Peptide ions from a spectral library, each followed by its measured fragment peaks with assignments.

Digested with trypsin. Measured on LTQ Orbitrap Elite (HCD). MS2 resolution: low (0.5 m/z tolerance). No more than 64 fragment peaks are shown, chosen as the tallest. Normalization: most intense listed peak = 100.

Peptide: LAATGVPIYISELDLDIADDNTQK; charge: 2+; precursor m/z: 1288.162
211.24,38
217.03,22
257.12,26
275.33,21 y2
316.07,24
327.30,19
329.16,29
357.27,20 b4
369.28,26
372.31,43
374.21,78
382.17,23
386.25,31
396.19,26 b5-H2O
400.22,90
414.30,58 b5
415.32,21 b5 iso1
424.18,34
426.35,28
431.27,23
442.29,39
443.14,20
459.27,22
485.40,58 a6
487.20,45
490.11,24
495.24,100
513.23,49 b6
514.25,28
540.47,27
574.30,27
605.37,38 y5
686.80,19
693.59,20
713.07,27
720.42,43 y6
774.86,33
780.72,25
791.31,95 y7
859.63,19
895.33,22
901.51,23
904.40,83 y8
905.62,19
979.64,22
984.48,22
994.99,22
997.03,25
999.46,21
1019.36,26
1132.63,35 y10
1159.67,37
1160.72,30
1247.70,43 y11
1257.71,24
1258.74,33
1270.21,19
1360.84,42 y12
1361.56,23
1443.60,22
1489.89,24 y13
1576.84,80 y14
1691.05,23
1853.94,21
Conf.: almost certain, 99%

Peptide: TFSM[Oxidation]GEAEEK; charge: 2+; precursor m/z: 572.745
120.13,11 immonium F
129.04,18 y1-H2O
147.05,8 y1
172.91,5
201.16,9
221.14,100 a2
222.10,10
229.15,7
230.67,7
235.15,5
244.15,11
249.08,22 b2
258.14,8 y2-H2O
272.07,6
276.18,13 y2
336.06,6 b3
348.55,6
357.33,5
387.30,6
396.54,11
404.69,7
407.71,8
416.64,9
431.21,6
440.01,7
442.31,6
448.68,15 y8(2+)
454.68,7
458.03,15
476.33,8 y4
478.37,5
492.16,6
493.05,5
513.05,7
513.94,7
522.28,12 y9(2+) or b5-H2O
523.67,8
531.12,8
531.93,8
533.08,10
536.97,8
540.59,20
541.40,8
542.46,6
554.12,10
555.03,33
558.45,6
563.59,28 parent-H2O(2+)
564.35,22
605.19,5 y5
662.37,20 y6
663.35,6 y6 iso1
686.28,6
687.23,6
792.47,9
801.42,5
802.36,11
809.30,9 y7
832.42,29
833.43,10
896.37,73 y8
897.37,23 y8 iso1
900.36,5
915.54,5
Conf.: almost certain, 99%

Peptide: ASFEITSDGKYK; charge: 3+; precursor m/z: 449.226
120.07,100 immonium F
121.12,8
129.08,21
130.10,8
131.08,37 a2
136.10,14 immonium Y
147.07,14 y1
159.12,25 b2
183.05,13
185.20,10
186.15,13
187.18,9
197.12,12
200.12,10
207.11,54
215.16,31
233.18,8
235.11,22
248.18,11 y4(2+)
249.11,42
260.25,8
277.12,55
278.10,8
288.13,11 b3-H2O
310.18,14 y2
341.13,13
349.42,9 y6(2+)
361.06,10
362.08,8
363.06,11
364.11,17
390.45,9
396.63,10
399.83,24 y7(2+)
405.29,15
419.27,8
423.66,9
433.01,9
440.36,11
456.41,31 y8(2+)
459.21,9
472.33,7
495.31,22 y4
511.79,27
512.44,19
520.77,19 y9(2+)
551.30,8
552.29,11
594.36,14 y10(2+)
610.30,20 y5
616.29,8
637.60,12
638.45,8
697.37,57 y6
698.36,17 y6 iso1
699.53,42
780.45,8 y7-H2O
798.46,88 y7
799.49,27 y7 iso1
810.53,10
911.53,46 y8
912.54,19 y8 iso1
1040.61,14 y9
1041.62,11 y9 iso1
Conf.: almost certain, 99%

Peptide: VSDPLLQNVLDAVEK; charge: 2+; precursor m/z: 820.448
136.10,7
147.15,11 y1
183.14,21
185.06,8
211.11,30
213.15,11
242.10,6
244.20,7
258.11,11 y2-H2O
276.20,15 y2
284.11,8 b3-H2O
298.18,10
302.16,8 b3
313.11,7
324.33,22
326.17,15
370.22,6
375.31,9 y3
395.23,9
399.25,12 b4
413.22,8
431.03,7
446.23,18 y4
452.33,7
484.07,11
512.39,16 b5
513.28,9
549.33,8
553.33,7
561.27,16 y5
582.51,5
585.23,6
607.29,9 b6-H2O
612.23,6
624.23,7
625.41,18 b6
626.56,6 b6 iso1
641.11,7
661.43,6
664.27,5
665.39,7
666.31,6
670.05,100 y12(2+)
670.90,8
674.35,27 y6
675.50,8 y6 iso1
727.35,7 y13(2+)
740.48,6
753.41,12 b7
773.41,6 y7
887.47,49 y8
888.50,18 y8 iso1
894.31,9
997.55,8 y9-H2O
998.54,21 y9-NH3
999.52,7 y9-NH3 iso1
1015.61,61 y9
1016.61,21 y9 iso1
1128.70,45 y10
1129.65,21 y10 iso1
1241.84,10 y11
1242.96,7 y11 iso1
1338.83,17 y12
1339.84,10 y12 iso1
Conf.: almost certain, 99%

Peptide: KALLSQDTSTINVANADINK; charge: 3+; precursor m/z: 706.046
171.14,11
186.12,19
214.14,8
226.08,8
228.16,10
244.17,8 y2-NH3
261.10,20 y2
313.30,9 b3
372.19,7
374.30,9 y3
387.22,9
426.34,19 b4
429.37,10 b8(2+)
489.34,15 y4
505.23,15
505.99,15
513.47,42 b5
514.52,31
538.34,8
548.10,13
560.33,13 y5
570.99,19 b11-H2O(2+)
580.21,10 b11(2+)
618.96,9
628.05,8 b12-H2O(2+)
637.12,13 b12(2+)
674.42,48 y6
675.39,15 y6 iso1
677.70,9
686.66,24 b13(2+)
687.45,8
697.42,11
700.52,7
701.38,17
745.45,100 y7
746.41,58 y7 iso1
747.40,9
756.49,17 b7
844.51,27 y8
845.48,13 y8 iso1
857.56,15 b8
926.54,11 b9-H2O
941.48,14 y9-NH3
942.54,7 y9-NH3 iso1
944.58,14 b9
958.57,61 y9
959.57,40 y9 iso1
960.55,9
1009.54,7
1025.61,28
1026.61,11
1027.61,41 b10-H2O
1028.58,21 b10-H2O iso1
1029.64,11
1045.64,44 b10
1046.63,22 b10 iso1
1047.58,9
1072.59,8
1140.74,10
1141.64,8
1158.71,15 b11
1159.72,7 b11 iso1
1272.75,17 b12
1273.70,11 b12 iso1
Conf.: almost certain, 99%